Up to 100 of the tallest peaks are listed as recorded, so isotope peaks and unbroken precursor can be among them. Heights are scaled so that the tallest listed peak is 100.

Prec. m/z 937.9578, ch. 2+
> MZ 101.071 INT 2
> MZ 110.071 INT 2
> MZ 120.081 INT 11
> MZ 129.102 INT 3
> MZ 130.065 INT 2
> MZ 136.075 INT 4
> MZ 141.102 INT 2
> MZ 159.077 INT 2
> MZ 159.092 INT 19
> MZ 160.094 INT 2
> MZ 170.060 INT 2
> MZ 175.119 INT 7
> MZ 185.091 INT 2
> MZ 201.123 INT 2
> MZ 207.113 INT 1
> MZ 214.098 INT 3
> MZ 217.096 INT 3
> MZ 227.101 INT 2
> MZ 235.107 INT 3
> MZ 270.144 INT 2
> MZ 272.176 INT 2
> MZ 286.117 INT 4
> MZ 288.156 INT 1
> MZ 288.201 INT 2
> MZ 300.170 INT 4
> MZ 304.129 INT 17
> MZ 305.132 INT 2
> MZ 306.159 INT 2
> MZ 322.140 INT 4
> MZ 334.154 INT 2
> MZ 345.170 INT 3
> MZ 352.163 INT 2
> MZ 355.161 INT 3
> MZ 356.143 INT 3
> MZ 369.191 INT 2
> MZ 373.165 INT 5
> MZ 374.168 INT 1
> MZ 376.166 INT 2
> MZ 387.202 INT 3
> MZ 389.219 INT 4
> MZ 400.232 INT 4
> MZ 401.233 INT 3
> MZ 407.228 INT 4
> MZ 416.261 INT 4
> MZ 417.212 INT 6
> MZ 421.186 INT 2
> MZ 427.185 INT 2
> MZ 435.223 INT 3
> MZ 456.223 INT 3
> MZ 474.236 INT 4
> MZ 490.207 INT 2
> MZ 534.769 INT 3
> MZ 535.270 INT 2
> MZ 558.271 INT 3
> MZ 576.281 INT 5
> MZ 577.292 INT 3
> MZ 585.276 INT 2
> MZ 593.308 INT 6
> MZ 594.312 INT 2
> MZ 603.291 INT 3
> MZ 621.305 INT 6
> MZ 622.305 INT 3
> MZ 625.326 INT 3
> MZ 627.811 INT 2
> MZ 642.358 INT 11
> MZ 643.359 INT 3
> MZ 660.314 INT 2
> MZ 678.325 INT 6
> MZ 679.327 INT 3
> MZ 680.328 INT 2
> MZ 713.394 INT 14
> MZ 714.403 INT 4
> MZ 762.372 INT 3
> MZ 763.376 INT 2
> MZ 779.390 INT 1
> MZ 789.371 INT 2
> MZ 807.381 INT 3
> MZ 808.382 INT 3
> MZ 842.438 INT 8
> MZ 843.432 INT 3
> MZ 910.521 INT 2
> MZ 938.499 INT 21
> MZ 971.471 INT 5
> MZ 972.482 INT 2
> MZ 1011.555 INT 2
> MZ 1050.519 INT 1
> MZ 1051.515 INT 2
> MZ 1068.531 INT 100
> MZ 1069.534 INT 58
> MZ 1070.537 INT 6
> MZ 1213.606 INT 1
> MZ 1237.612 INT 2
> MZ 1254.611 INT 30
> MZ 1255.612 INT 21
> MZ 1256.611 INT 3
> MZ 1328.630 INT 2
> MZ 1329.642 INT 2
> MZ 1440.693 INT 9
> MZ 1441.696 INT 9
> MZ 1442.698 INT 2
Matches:
- FSSLWWPEEAPEQLR (almost certain)
Mass error: +0.6 ppm
Intensity explained: 80%
Bonds covered: 12 of 14
Protein's organism: Mus musculus
Order taken from the database: F1-S2, P11-E12
Interpreted peaks:
y1 +R	175.12
y2 +L	288.20
y3 +Q	416.26
y5 +PE	642.36
y6 +A	713.39
y7 +E	842.44
y8 +E	971.47
y9 +P	1068.53
y9(2+)	534.77
y10 +W	1254.61
y10(2+)	627.81
y11 +W	1440.69
b2 +FS	235.11
b3 +S	322.14
b4 +L	435.22
b5 +W	621.31
b6 +W	807.38
y5-17	625.33
y9-18	1050.52
y9-17	1051.52
b2-18	217.10
b3-18	304.13
b4-18	417.21
b5-18	603.29
b6-18	789.37
a2	207.11
a4	407.23
a5	593.31
a6	779.39
SL internal	201.12
PE internal	227.10
SSL-18 internal	270.14
LW-28 internal	272.18
SSL internal	288.16
LW internal	300.17
WW-28 internal	345.17
PEQ internal	355.16
PEE internal	356.14
SLW-18 internal	369.19
WW internal	373.17
SLW internal	387.20
PEEA internal	427.19
SSLW internal	474.24
imm. Q	101.07
imm. F	120.08
imm. W	159.09
imm. W+i	160.09
b3-18+i	305.13
WW internal+i	374.17
y9(2+)+i	535.27
a5+i	594.31
b5+i	622.31
y5+i	643.36
y6+i	714.40
b6+i	808.38
y8+i	972.48
y9+i	1069.53
y9+2i	1070.54
y10+i	1255.61
y10+2i	1256.61
y11+i	1441.70
y11+2i	1442.70

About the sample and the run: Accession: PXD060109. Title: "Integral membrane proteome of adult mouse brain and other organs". This one is from Mus musculus. Experimental condition: genotype: wild type; material: bladder; extract: integral membrane fraction (carbonate-extracted); time: adult. Enzymatic digestion was performed using trypsin.